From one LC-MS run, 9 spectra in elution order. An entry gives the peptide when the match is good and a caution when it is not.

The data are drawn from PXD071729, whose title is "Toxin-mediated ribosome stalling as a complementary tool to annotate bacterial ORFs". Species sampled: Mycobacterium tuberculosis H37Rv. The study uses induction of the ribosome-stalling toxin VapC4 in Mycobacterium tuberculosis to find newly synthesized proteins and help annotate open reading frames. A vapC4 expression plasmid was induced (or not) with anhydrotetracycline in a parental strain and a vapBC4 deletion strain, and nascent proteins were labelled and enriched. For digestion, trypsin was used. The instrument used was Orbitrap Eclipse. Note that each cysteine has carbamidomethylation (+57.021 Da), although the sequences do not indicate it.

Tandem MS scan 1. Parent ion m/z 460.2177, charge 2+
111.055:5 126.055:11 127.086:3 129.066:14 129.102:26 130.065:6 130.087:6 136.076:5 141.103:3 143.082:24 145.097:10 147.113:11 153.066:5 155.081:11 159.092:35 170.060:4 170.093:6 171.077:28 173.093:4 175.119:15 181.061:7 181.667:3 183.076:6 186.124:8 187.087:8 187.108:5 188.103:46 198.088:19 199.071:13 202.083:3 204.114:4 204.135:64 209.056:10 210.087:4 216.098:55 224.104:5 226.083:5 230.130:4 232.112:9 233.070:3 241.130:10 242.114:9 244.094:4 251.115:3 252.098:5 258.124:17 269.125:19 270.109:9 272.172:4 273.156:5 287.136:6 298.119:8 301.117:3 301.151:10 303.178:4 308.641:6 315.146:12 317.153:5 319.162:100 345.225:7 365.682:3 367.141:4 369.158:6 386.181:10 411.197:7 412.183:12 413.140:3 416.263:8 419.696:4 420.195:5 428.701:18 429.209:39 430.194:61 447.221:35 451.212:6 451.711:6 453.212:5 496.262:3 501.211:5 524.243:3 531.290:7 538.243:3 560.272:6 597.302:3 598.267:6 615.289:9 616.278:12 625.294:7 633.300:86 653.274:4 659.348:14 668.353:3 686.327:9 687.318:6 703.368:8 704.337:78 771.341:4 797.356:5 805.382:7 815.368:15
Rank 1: NTAWQN[+0.9840]GK
Chance of being right: 99%
Assignments: y1-H2O 129.102, y1-NH3 130.087, TA-CO internal 145.097, y1 147.113, TA-H2O internal 155.081, imm W 159.092, TA internal 173.093, y2-H2O 186.124, y2-NH3 187.108, a2 188.103, b2-H2O 198.088, b2-NH3 199.071, y2 204.135, b2 216.098, AW-CO internal 230.130, QN[+0.9840] internal 244.094, AW internal 258.124, b3-H2O 269.125, b3-NH3 270.109, b3 287.136, QN[+0.9840]G internal 301.117, y3-H2O 301.151, y5-NH3^2+ 308.641, WQ internal 315.146, y5^2+ 317.153, y3 319.162, AWQ internal 386.181, y4-H2O 429.209, y4-NH3 430.194, y4 447.221, p-H2O^2+ 451.212, p-H2O^2+ isotope 451.711, AWQN[+0.9840] internal 501.211, y5-NH3 616.278, y5 633.300, y6 704.337, y7 805.382

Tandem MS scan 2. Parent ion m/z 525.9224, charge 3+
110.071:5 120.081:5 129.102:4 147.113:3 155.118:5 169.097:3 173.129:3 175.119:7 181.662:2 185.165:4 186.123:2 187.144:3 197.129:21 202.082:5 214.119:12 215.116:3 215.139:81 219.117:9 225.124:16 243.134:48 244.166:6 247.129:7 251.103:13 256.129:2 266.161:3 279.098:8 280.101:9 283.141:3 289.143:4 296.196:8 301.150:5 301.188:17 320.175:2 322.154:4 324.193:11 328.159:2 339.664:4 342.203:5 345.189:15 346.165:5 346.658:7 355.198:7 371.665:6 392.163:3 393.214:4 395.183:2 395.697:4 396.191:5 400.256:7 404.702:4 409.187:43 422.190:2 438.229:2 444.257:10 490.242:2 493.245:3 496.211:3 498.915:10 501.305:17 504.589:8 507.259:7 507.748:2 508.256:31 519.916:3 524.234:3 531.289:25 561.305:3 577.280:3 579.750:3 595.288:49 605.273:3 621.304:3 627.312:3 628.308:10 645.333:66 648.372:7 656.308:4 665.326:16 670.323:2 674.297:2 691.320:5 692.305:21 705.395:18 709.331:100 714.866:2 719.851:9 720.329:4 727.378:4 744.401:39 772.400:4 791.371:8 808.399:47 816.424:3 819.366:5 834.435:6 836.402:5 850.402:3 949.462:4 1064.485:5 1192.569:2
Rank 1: M[+15.9949]VHKDDEGFTVGPK
Chance of being right: 90%
Assignments: imm H 110.071, imm F 120.081, y1-H2O 129.102, y1 147.113, a2 219.117, y2 244.166, y3 301.188, b3-CH4SO 320.175, b6^2+ 371.665, y4 400.256, y5 501.305, p-CH4SO^3+ 504.589, p-H2O^3+ 519.916, y10-NH3^2+ 524.234, b10-H2O^2+ 579.750, y6 648.372, y12^2+ 665.326, y7 705.395, y13^2+ 714.866, y8-H2O 816.424, y8 834.435, y9 949.462, y10 1064.485

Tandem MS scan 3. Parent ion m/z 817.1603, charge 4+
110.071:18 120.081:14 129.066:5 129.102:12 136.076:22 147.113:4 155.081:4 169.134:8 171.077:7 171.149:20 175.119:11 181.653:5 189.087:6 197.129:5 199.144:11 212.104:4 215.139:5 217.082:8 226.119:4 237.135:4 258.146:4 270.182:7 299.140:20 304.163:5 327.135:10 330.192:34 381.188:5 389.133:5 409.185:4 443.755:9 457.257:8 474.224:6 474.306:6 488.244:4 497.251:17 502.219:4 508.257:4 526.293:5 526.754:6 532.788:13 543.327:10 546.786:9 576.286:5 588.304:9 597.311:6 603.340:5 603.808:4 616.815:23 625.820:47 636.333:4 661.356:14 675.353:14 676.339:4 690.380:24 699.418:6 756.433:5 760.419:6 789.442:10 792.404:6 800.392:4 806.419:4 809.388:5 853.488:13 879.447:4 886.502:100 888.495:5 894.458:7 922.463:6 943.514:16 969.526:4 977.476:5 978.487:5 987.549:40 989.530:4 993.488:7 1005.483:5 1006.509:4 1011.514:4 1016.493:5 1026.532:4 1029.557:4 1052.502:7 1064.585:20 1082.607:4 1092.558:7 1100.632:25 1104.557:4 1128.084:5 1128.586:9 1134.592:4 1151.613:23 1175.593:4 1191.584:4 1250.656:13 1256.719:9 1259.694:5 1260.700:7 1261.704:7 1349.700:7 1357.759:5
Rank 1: TDDGLVGDVHPDVWELAGHVSPNPGGVGPLTR selected as M+2
Chance of being right: 90%
Assignments: imm H 110.071, y1 175.119, a2 189.087, b2 217.082, b4 389.133, a5 474.224, b5 502.219, y5-NH3 526.293, y11^2+ 532.788, y5 543.327, y7 699.418, y8 756.433, y17-NH3^2+ 806.419, y9 853.488, y11 1064.585, y22^2+ 1128.084, y22^2+ isotope 1128.586, y12-NH3 1134.592, y12 1151.613

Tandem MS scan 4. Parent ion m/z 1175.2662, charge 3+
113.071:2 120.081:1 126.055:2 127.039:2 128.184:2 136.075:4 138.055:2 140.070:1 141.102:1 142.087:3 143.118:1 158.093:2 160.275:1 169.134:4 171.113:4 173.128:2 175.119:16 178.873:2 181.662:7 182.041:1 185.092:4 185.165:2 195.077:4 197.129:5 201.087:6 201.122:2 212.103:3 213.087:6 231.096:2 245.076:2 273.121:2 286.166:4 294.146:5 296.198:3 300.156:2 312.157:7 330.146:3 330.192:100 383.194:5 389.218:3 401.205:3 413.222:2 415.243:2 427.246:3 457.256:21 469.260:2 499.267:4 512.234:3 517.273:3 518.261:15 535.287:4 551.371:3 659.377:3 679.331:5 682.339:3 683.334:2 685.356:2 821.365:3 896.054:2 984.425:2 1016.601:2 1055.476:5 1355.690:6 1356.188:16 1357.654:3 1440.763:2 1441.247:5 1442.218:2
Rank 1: ETVAELGLPVVVRPSFTMGGLGSGIAYSTDEVDR selected as M+1
Chance of being right: 90%
Assignments: imm F 120.081, imm Y 136.075, y1-NH3 158.093, y1 175.119, b2-H2O 213.087, b2 231.096, y2-NH3 273.121, PVV internal 296.198, VAE internal 300.156, b3-H2O 312.157, b4-H2O 383.194, y3 389.218, b4 401.205, b5-H2O 512.234, y4 518.261, PVVVR internal 551.371, b7-H2O 682.339, y7 821.365, y8 984.425, y9 1055.476, y26^2+ 1355.690, y26^2+ isotope 1356.188, y28^2+ 1440.763

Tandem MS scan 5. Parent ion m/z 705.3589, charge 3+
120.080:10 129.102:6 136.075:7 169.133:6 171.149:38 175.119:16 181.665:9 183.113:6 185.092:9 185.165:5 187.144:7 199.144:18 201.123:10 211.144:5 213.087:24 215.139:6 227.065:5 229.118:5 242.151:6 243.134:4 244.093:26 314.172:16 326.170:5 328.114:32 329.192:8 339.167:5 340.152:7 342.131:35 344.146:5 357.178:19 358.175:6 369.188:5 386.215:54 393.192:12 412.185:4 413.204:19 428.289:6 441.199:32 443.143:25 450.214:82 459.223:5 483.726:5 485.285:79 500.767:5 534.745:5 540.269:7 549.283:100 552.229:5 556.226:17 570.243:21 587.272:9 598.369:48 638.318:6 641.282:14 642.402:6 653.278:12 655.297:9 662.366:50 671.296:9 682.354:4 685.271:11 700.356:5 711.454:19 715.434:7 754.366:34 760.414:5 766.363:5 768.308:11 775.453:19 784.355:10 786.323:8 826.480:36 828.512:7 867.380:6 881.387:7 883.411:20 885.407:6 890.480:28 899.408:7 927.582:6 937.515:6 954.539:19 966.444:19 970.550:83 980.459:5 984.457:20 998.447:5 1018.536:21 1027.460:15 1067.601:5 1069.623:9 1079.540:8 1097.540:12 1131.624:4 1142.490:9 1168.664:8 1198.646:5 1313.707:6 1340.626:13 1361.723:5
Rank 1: IGGYDLDFGIAADQEFILR selected as M+1
Chance of being right: 40%
Next best: AGGAGQQYGAHLGARCRQVR selected as M+1 [15%]
Another sequence also explains some of the peaks.
Assignments under the best match: imm F 120.080, imm Y 136.075, y1 175.119, b8 881.387, y12-H2O 1361.723

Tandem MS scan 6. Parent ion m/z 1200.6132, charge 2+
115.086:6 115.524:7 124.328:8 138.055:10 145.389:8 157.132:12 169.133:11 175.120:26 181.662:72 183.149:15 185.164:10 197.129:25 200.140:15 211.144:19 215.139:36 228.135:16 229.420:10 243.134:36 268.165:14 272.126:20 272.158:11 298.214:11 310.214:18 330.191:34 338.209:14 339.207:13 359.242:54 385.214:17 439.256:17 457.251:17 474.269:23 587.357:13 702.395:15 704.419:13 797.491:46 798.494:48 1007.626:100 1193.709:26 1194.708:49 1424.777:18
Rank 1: ELLAAESM[+15.9949]DTEWPLPLLDLAR selected as M+1
Chance of being right: 90%
Assignments: y1 175.120, PL-CO internal 183.149, PL internal 211.144, a2 215.139, b2 243.134, AAE internal 272.126, LLA internal 298.214, b3-H2O 338.209, y3 359.242, PLLD internal 439.256, y4 474.269, y5 587.357, y7 797.491, y7 isotope 798.494, y9 1007.626, y10 1193.709, y10 isotope 1194.708

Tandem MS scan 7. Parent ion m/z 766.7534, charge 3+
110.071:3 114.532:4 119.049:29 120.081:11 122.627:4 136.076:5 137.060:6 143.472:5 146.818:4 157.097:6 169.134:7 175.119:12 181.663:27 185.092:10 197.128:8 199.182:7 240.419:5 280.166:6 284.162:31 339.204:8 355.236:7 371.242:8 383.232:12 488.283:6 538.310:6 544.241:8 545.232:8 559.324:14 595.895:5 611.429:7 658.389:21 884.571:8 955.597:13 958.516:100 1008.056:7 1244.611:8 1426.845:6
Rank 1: SPVVPGANDNLSAVALLVALAER with a sodium ion in place of a proton (+21.982 Da) (unlocalised)
Chance of being right: 40%
Assignments: a2 157.097, PV-CO internal 169.134, y1 175.119, b2 185.092, PV internal 197.128, y5^2+ 280.166, b3 284.162, a4 355.236, b4 383.232, y4 488.283, y5 559.324, y6 658.389, y8 884.571, y9 955.597, y19^2+ 958.516, y20^2+ 1008.056, b13 1244.611

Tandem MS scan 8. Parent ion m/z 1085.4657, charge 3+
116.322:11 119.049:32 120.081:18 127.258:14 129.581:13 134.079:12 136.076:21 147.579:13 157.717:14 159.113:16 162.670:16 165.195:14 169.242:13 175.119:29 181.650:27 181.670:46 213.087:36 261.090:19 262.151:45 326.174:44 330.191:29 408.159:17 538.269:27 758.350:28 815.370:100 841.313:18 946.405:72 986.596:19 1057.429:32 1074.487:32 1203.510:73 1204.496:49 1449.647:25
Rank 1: SVNDGVDQM[+15.9949]GAEPDIMEFVEQMGGYFESR selected as M+1
Chance of being right: 45%
Next best: SVNDGVDQMGAEPDIM[+15.9949]EFVEQMGGYFESR selected as M+1 [45%]
The site of the modification is ambiguous.
Assignments under the best match: imm F 120.081, imm Y 136.076, a2 159.113, y1 175.119, PD internal 213.087, ME internal 261.090, y2 262.151, PDI internal 326.174, MEF internal 408.159, y4 538.269, y6 758.350, y7 815.370, y8 946.405, y10 1203.510, y12 1449.647

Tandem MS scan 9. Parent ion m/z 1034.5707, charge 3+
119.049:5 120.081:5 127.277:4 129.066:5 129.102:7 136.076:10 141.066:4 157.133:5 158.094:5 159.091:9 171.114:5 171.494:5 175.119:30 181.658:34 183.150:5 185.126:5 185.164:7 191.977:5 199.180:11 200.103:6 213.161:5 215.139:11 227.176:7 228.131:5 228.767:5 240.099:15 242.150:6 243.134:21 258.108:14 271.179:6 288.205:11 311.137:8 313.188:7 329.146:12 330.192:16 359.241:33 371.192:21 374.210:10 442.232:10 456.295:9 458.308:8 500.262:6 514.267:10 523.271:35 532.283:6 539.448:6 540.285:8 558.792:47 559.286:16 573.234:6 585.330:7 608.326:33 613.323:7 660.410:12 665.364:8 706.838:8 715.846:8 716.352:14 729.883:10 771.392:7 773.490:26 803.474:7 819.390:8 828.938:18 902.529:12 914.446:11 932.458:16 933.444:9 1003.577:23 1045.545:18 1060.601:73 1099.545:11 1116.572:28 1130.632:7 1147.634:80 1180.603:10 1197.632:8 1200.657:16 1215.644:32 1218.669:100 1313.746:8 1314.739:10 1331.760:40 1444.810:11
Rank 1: LIM[+15.9949]GTGGATNLAVLEQALIASGTELTTVAIR selected as M+1
Chance of being right: 99%
Assignments: GA internal 129.066, y1-NH3 158.094, AV internal 171.114, y1 175.119, VL-CO internal 185.164, a2 199.180, QA internal 200.103, VL internal 213.161, LT internal 215.139, b2 227.176, EQ-H2O internal 240.099, LE internal 243.134, EQ internal 258.108, y2-NH3 271.179, y2 288.205, EQA-H2O internal 311.137, QAL internal 313.188, EQA internal 329.146, y3 359.241, LEQ internal 371.192, b3 374.210, LEQA internal 442.232, y4 458.308, b5-H2O 514.267, b5 532.283, y6 660.410, y7 773.490, y8 902.529, b10-H2O 914.446, b10 932.458, y9 1003.577, b11 1045.545, y10 1060.601, b12-NH3 1099.545, b12 1116.572, y11 1147.634, b13-H2O 1197.632, y12-H2O 1200.657, b13 1215.644, y12 1218.669, y13-H2O 1313.746, y13-NH3 1314.739, y13 1331.760